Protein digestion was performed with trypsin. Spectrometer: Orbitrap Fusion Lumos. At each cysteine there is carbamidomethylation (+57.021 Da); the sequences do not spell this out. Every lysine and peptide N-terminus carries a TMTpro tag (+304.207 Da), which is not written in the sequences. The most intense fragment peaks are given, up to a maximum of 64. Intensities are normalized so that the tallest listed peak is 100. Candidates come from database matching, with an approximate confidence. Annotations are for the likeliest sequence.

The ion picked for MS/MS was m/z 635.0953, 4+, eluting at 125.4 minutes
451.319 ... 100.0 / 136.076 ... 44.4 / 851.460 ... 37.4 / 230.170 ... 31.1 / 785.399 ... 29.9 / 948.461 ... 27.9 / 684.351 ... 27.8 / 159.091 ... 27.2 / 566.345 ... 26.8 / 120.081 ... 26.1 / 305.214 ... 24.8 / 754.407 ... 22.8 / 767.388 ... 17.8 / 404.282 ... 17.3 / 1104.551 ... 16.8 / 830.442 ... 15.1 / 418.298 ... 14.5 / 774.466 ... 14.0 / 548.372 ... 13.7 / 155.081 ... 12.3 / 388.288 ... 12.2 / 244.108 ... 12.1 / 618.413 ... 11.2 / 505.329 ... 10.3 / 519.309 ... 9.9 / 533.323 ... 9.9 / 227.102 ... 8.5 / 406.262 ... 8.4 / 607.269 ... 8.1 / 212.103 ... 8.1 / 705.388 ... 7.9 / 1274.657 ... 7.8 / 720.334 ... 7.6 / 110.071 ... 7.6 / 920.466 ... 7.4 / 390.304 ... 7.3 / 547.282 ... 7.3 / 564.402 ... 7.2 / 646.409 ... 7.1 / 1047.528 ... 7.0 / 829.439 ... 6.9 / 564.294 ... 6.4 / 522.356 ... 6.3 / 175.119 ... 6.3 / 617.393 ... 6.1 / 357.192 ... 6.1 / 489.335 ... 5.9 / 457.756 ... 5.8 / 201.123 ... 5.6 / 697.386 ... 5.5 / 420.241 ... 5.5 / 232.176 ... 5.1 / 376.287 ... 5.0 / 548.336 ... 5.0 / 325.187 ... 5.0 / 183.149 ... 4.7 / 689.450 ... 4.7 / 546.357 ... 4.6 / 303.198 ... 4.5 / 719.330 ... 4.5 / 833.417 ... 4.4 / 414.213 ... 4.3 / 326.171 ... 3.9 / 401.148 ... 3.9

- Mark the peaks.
  imm(Y) = 136.076; int PG = 155.081; imm(W) = 159.091; int GW = 244.108; cleaved tag = 305.214; int IGW = 357.192; int PGMD = 401.148; b1 = 406.262; int GIGW = 414.213; y1 = 451.319; y2-H2O = 548.336; y2 = 566.345; b3 = 684.351; y3 = 697.386; y4 = 754.407; b4-H2O = 767.388; b4 = 785.399; y5 = 851.460; a5 = 920.466; b5 = 948.461; b6 = 1047.528; b7 = 1104.551; b9 = 1274.657

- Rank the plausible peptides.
  TYDTYVGIGWLIPGMDK (prob. 0.99)

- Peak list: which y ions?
  y1, y2, y3, y4 and y5.

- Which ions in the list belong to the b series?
  b1, b3, b4, b5, b6, b7 and b9.

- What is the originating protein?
  Peptidyl-prolyl cis-trans isomerase FKBP9 (Fkbp9, Q9Z247), residues 192 to 208.